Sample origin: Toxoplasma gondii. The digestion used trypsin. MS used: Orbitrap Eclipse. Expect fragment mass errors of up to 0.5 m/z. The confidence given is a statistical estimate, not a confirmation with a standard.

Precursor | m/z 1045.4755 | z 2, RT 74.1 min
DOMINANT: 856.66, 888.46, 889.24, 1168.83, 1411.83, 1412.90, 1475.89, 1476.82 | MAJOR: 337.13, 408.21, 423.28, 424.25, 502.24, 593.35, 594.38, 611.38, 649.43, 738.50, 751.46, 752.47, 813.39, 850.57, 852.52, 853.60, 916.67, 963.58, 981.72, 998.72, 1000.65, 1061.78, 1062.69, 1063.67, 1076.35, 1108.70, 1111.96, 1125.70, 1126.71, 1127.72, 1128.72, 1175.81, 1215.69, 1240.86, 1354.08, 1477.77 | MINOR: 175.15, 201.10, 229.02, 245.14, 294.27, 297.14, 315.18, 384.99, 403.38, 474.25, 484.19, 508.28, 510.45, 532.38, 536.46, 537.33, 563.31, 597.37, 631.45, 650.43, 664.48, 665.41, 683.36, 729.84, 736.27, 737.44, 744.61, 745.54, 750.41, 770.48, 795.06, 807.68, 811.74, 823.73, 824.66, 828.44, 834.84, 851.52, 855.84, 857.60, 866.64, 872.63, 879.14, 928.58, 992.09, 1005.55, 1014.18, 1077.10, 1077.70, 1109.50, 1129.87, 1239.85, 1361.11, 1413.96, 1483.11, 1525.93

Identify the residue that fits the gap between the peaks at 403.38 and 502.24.
With a residue mass of 99.07, valine (V) matches the gap of 98.86.

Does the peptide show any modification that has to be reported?
Yes. Reportable: oxidation on M15.

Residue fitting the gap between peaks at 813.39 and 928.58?
Spacing 115.19 -> aspartate (D), residue mass 115.03.

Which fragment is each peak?
175.15 y1; 611.38 y5; 813.39 y7; 928.58 y8; 1215.69 y11; 1475.89 y13; 738.50 y13(2+); 795.06 y14(2+); 245.14 b2; 403.38 b4; 502.24 b5; 1063.67 b10; 484.19 b5-H2O; 597.37 b6-H2O; 1476.82 y13 M+1

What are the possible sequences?
DETGVLPYSTVDAMM[Oxidation]TTSR (probable, 90%) or DETGVLPYSTVDAM[Oxidation]MTTSR (outside chance, 5%)
The doubt is over which residue is modified.

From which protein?
Cytochrome p450 superfamily protein (TGME49_315770, S8EQL7), residues 261 to 279.

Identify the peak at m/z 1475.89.
That peak, m/z 1475.89, is y13: the last 13 residues (PYSTVDAMMTTSR), charge 1+.

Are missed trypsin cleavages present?
The peptide contains none.